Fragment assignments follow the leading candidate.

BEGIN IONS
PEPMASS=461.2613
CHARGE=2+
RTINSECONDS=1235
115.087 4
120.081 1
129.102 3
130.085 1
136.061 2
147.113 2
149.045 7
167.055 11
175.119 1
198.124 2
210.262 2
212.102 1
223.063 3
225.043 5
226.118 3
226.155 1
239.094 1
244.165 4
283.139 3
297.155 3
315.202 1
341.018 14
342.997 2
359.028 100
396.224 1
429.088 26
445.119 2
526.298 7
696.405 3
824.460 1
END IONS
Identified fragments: y1-H2O (129.10), y1-NH3 (130.09), y1 (147.11), a2 (198.12), b2 (226.12), y2-H2O (226.16), y2 (244.17), b3 (297.16), y3 (315.20), b4 (396.22), y5 (526.30), y7 (696.41), y8 (824.46)
Proposed peptides:
1) PQAVPNAPK | highly likely, 90%
Modifications: none | Formula: C41H68N12O12 | Calculated monoisotopic mass: 920.5080 Da | Error: +0.1 ppm | Share of listed intensity explained: 15% | Neutral mass: 920.508 Da | Stretches of unproven order: P5-N6

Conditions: The peptides result from digestion with trypsin. The data come from Q Exactive HF-X.